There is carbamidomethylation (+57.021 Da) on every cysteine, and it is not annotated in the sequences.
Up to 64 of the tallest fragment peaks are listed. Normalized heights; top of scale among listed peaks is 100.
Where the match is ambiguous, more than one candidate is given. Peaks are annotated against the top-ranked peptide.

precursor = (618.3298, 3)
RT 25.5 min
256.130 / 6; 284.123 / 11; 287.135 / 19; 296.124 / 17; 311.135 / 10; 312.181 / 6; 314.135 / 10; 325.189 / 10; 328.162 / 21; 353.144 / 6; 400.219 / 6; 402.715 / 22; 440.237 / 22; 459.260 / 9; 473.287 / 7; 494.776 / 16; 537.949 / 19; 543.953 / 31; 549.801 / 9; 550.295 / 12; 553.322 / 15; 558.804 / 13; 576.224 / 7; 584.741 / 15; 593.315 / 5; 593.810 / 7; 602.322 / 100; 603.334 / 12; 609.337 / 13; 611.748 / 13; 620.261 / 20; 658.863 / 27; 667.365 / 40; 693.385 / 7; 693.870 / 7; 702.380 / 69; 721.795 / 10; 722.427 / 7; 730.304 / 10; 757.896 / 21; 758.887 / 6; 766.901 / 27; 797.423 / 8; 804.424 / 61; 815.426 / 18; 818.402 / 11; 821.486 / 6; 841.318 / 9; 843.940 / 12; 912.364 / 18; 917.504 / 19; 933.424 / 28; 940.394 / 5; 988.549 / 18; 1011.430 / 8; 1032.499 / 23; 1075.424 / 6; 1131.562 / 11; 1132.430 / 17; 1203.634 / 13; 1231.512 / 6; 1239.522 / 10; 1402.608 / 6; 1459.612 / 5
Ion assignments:
* 473.287 = y4
* 602.322 = y5
* 818.402 = y7
* 933.424 = y8
* 1032.499 = y9
* 1131.562 = y10
* 609.337 = b7
* 722.427 = b8
* 821.486 = b9
Top hit: AAAAPQVLVVDDTEQVAR (prob. 90%)
PTMs: none | Backbone bonds with an ion: 7 of 17 | Neutral mass: 1851.968 Da | Order not shown by the fragments: A1-V7, D12-T13, Q15-R18
Looks chimeric with: NNVNCTAHAGEAYGPESISQAIHNLGAHR (5+), giving y2 312.181, b3 328.162, y4 440.237, y5 553.322, y6 667.365, y7 804.424, y8 917.504, y9 988.549, y11 1203.634, b12 1239.522, b14 1459.612

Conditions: Sample species: Myxococcus xanthus DK 1622. Experimental condition: strain: DK1622 background; material: cells. Proteolysis was carried out with trypsin. Setup: Orbitrap Exploris 480, HCD.